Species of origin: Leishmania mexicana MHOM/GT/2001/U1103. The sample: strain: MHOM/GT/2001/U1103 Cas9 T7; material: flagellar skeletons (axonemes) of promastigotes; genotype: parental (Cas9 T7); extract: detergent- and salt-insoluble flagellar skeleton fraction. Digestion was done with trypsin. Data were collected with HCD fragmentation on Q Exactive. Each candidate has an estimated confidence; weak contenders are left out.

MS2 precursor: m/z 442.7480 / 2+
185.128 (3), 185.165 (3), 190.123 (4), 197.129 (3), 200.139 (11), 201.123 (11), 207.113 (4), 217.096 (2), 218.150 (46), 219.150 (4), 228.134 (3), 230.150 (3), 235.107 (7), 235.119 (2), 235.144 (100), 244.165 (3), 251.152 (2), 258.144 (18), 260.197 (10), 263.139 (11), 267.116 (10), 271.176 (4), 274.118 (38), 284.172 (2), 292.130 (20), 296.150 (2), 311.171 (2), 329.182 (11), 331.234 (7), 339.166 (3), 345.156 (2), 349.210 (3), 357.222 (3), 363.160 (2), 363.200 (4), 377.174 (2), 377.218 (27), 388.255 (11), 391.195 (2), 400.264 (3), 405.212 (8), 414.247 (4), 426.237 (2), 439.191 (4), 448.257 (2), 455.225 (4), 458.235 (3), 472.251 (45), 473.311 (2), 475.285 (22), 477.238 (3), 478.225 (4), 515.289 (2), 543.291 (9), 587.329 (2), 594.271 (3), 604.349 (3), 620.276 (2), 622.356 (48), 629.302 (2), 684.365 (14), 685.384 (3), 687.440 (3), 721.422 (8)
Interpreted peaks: 185.13 -> internal IA | 200.14 -> y2-H2O | 201.12 -> y2-NH3 | 207.11 -> internal FS-CO | 217.10 -> internal FS-H2O | 218.15 -> y2 | 235.11 -> internal FS | 235.14 -> a2 | 258.14 -> internal SGI | 263.14 -> b2 | 274.12 -> internal FSG-H2O | 292.13 -> internal FSG | 329.18 -> internal SGIA | 331.23 -> y3 | 388.26 -> y4 | 391.20 -> internal VFSG | 405.21 -> internal FSGI | 475.29 -> y5 | 604.35 -> y6-H2O | 622.36 -> y6 | 721.42 -> y7
Rank 1: YVFSGIAK, secure
Modified residues: none; Molecular formula: C43H65N9O11; Precursor mass error: +1.2 ppm; Bonds covered: 6 of 7; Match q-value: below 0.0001; Protein match: Histone chaperone RTT106/FACT complex subunit SPT16-like middle domain-containing protein (LMXM_31_0210, E9B2E2); Location: 403-410; Organism: Leishmania mexicana; Measured neutral mass: 883.481 Da; Residues the ladder does not order: A7-K8